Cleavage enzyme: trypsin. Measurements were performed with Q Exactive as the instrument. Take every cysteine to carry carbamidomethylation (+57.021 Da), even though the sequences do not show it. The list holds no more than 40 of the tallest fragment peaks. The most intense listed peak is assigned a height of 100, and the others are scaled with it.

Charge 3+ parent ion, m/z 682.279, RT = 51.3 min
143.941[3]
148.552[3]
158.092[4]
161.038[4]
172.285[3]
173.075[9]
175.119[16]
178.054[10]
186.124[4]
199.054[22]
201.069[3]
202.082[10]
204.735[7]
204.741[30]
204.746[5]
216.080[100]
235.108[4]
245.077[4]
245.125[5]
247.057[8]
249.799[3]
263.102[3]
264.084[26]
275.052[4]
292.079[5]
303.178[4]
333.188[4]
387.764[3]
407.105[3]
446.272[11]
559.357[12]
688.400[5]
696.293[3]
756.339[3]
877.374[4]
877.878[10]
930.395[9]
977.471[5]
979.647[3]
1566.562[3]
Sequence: CMDEDCTRCEELLASR
Certainty: confident
Calculated monoisotopic mass: 2043.8118 Da
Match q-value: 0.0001
Measured neutral mass: 2043.815 Da
Order taken from the database: C1-M2, E4-R8, C9-E10, A14-S15
Annotated peaks: y1-NH3+ (158.092), y1+ (175.119), y2-NH3+ (245.125), a2+ (264.084), b2+ (292.079), y3+ (333.188), b3+ (407.105), y4+ (446.272), y5+ (559.357), y6+ (688.400), y14++ (877.374), y8+ (977.471)